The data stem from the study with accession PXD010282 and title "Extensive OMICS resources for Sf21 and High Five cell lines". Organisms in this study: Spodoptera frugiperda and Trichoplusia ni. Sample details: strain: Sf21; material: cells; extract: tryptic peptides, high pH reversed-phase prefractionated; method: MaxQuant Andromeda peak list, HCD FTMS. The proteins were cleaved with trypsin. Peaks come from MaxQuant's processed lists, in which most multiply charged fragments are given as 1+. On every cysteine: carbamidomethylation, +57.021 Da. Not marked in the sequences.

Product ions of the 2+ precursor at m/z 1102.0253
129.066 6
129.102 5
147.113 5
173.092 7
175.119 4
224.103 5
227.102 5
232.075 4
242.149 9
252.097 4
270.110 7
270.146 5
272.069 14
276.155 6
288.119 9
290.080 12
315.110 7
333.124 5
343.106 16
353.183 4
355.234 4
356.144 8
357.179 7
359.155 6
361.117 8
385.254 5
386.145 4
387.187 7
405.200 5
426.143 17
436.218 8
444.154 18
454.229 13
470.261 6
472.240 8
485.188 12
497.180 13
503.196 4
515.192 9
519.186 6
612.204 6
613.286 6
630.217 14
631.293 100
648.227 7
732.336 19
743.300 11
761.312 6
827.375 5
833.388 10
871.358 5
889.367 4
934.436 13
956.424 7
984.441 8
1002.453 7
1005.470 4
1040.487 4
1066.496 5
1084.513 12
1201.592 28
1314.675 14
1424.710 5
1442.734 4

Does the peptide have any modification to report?
No, there is none to report.

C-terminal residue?
Lysine [K].

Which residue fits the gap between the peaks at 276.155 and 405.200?
That is a gap of 129.045, so it matches glutamate (E) (residue mass 129.043).

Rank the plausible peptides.
ECATADLQLVPATTTPEEEK - 99%

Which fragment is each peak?
129.102 = y1-H2O+, 147.113 = y1+, 173.092 = int(AT), 227.102 = int(PE), 232.075 = int(CA), 242.149 = int(LQ), 270.110 = int(TAD-H2O), 270.146 = int(PAT), 272.069 = b2-H2O+, 276.155 = y2+, 288.119 = int(TAD), 290.080 = b2+, 333.124 = a3+, 343.106 = b3-H2O+, 355.234 = int(LQL), 356.144 = int(PEE), 357.179 = int(DLQ), 359.155 = int(ATAD), 361.117 = b3+, 387.187 = y3-H2O+, 405.200 = y3+, 444.154 = b4-H2O+, 470.261 = int(DLQL), 472.240 = int(PATTT), 485.188 = int(PEEE), 515.192 = b5-H2O+, 613.286 = y5-H2O+, 630.217 = b6-H2O+, 631.293 = y5+, 648.227 = b6+, 732.336 = y6+, 743.300 = b7-H2O+, 761.312 = b7+, 833.388 = y7+, 871.358 = b8-H2O+, 889.367 = b8+, 934.436 = y8+, 984.441 = b9-H2O+, 1002.453 = b9+, 1005.470 = y9+, 1201.592 = y11+, 1314.675 = y12+, 1442.734 = y13+